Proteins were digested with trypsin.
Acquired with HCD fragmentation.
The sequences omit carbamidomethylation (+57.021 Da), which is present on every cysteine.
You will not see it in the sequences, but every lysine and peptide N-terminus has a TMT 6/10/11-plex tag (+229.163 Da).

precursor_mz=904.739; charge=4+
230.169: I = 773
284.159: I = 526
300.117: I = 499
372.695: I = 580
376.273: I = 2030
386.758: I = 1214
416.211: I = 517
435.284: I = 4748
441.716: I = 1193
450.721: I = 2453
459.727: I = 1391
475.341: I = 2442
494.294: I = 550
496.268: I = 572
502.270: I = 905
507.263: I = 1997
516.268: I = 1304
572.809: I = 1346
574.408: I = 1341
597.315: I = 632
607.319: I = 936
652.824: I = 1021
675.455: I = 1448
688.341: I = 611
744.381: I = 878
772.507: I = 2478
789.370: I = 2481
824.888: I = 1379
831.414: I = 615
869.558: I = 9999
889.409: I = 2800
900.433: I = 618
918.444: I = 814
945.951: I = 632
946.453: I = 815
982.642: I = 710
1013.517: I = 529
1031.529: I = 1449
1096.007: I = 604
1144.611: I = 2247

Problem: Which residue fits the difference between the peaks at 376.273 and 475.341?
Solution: The peaks are 99.068 apart, matching valine (V) with residue mass 99.068.

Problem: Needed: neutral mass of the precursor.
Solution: The calculation (m/z − 1.00728) × 4 returns 3614.927 Da.

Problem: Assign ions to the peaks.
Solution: 376.273 = y1 +K; 475.341 = y2 +V; 574.408 = y3 +V; 675.455 = y4 +T; 772.507 = y5 +P; 386.758 = y5²⁺; 869.558 = y6 +P; 435.284 = y6²⁺; 982.642 = y7 +L; 496.268 = b2 +EH; 597.315 = b3 +T; 744.381 = b4 +F; 372.695 = b4²⁺; 831.414 = b5 +S; 416.211 = b5²⁺; 918.444 = b6 +S; 459.727 = b6²⁺; 1031.529 = b7 +L; 516.268 = b7²⁺; 1144.611 = b8 +L; 572.809 = b8²⁺; 652.824 = b9²⁺ +C; 688.341 = b10²⁺ +A; 789.370 = b12²⁺ +SD; 824.888 = b13²⁺ +A; 889.409 = b14²⁺ +E; 945.951 = b15²⁺ +L; 900.433 = b6-H2O; 450.721 = b6-H2O²⁺; 1013.517 = b7-H2O; 507.263 = b7-H2O²⁺; 494.294 = int(PPTVV); 230.169 = tag ion; 946.453 = b15²⁺ iso1

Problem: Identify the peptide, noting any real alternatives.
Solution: EHTFSSLLCASDAELSETLSLLLPPTVVK
Probability: 99%
Alternative assignments: n/a

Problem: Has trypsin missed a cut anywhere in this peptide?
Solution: Zero.

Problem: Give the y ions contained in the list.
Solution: y1, y2, y3, y4, y5, y6 and y7.

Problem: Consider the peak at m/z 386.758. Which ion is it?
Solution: At m/z 386.758 the ion is y5²⁺, which denotes the last 5 residues (PTVVK), charge 2+.

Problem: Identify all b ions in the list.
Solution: b2, b3, b4, b5, b6, b7, b8, b9, b10, b12, b13, b14 and b15.